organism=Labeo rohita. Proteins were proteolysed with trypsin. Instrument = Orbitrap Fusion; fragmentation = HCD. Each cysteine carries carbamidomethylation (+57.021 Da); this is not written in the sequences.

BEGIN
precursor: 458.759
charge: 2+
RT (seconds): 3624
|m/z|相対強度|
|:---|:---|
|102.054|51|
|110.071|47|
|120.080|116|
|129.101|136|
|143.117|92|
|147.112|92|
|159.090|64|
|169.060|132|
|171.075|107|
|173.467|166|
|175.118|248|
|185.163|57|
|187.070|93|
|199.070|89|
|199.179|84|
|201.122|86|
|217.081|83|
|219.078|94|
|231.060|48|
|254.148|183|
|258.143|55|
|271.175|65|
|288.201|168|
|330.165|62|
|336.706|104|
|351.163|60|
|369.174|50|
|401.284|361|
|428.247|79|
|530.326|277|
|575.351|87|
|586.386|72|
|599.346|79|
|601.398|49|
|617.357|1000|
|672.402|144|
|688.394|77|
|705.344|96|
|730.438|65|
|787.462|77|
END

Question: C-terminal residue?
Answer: Arginine, i.e. R.

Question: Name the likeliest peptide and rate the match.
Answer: EGISELLR
Reliability: 99%
Close rivals: none found

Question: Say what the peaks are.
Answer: 175.118 = y1+ +R | 288.201 = y2+ +L | 401.284 = y3+ +L | 530.326 = y4+ +E | 617.357 = y5+ +S | 730.438 = y6+ +I | 787.462 = y7+ +G | 187.070 = b2+ +EG | 271.175 = y2-NH3+ | 599.346 = y5-H2O+ | 169.060 = b2-H2O+ | 369.174 = b4-H2O+ | 102.054 = a1+ | 199.070 = internal SE-H2O | 201.122 = internal IS | 217.081 = internal SE | 258.143 = internal GIS | 330.165 = internal ISE

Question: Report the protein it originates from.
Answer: Tryptophan 2,3-dioxygenase (TDO2, A0A498NRY6), residues 407 to 414.

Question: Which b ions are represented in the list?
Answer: b2.

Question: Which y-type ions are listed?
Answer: y1, y2, y3, y4, y5, y6 and y7.